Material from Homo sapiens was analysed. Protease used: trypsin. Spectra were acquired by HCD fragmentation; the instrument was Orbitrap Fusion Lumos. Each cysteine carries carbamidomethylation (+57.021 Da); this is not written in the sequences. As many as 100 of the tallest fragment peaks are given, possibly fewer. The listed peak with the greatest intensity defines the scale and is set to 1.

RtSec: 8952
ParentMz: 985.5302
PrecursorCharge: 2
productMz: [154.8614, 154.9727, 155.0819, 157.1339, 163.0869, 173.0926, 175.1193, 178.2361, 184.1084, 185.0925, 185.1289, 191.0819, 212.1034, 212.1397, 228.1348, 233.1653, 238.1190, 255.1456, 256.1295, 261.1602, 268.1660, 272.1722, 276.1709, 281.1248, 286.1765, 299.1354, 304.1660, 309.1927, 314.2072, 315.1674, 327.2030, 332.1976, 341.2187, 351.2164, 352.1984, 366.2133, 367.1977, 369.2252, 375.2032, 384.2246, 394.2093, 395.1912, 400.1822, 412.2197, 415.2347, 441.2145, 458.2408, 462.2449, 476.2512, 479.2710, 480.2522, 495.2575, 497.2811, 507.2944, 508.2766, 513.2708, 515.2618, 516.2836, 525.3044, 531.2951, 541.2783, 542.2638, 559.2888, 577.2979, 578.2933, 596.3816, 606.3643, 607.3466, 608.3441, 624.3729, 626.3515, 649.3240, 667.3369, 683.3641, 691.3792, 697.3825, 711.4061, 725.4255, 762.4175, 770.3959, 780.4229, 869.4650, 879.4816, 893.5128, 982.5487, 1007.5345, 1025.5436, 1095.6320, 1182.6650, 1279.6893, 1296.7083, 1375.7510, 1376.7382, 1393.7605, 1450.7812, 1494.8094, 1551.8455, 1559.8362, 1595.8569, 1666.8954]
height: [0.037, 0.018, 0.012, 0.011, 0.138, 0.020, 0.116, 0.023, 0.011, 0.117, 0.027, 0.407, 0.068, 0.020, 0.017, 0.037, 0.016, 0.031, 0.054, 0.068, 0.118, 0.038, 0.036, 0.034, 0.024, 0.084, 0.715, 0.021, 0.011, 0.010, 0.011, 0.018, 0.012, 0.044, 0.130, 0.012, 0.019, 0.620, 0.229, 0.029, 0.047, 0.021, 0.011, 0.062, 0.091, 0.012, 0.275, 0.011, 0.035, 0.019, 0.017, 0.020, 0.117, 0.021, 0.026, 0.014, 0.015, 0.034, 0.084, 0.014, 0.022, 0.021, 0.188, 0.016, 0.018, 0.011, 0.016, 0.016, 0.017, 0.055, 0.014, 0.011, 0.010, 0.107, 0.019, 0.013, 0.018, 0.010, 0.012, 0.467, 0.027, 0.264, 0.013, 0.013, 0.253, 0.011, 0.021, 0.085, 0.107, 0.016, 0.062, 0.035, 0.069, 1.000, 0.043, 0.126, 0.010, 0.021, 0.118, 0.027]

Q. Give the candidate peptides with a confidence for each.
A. [Carbamyl]-FLATTPNSLLVSWQPPR (very likely, 90%)

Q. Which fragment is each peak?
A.
- y12, 1393.76
- b2, 304.17
- y3, 369.23
- y6, 770.40
- b1, 191.08
- b4-H2O, 458.24
- y7, 869.47
- y8, 982.55
- b3, 375.20
- b5-H2O, 559.29
- a1, 163.09
- y3-NH3, 352.20
- y13, 1494.81
- internal-LAT-H2O, 268.17
- y14, 1595.86
- y4, 497.28
- y1, 175.12
- y5, 683.36
- y10, 1182.67
- y9, 1095.63
- internal-PNS, 299.14
- internal-PNSLL, 525.30
- y12-NH3, 1376.74
- internal-PN, 212.10
- internal-PNSL, 412.22
- y11, 1296.71
- internal-PNSLLV, 624.37
- y3-H2O, 351.22
- y2, 272.17
- a2, 276.17
- y12-H2O, 1375.75
- b4, 476.25
- internal-PNS-H2O, 281.12
- y2-NH3, 255.15
- y15, 1666.90
- internal-LA, 185.13
- internal-LAT, 286.18
- internal-AT, 173.09
- y4-H2O, 479.27
- y4-NH3, 480.25
- y11-NH3, 1279.69
- b5, 577.30
- y12²⁺, 697.38
- internal-AT-H2O, 155.08
- internal-SLL, 314.21
- internal-PN-CO, 184.11
- internal-TPNS, 400.18
- internal-LA-CO, 157.13
- internal-NSL, 315.17

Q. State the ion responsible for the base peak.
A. The ion at m/z 1393.7605 is y12, corresponding to the last 12 residues (PNSLLVSWQPPR), charge 1+.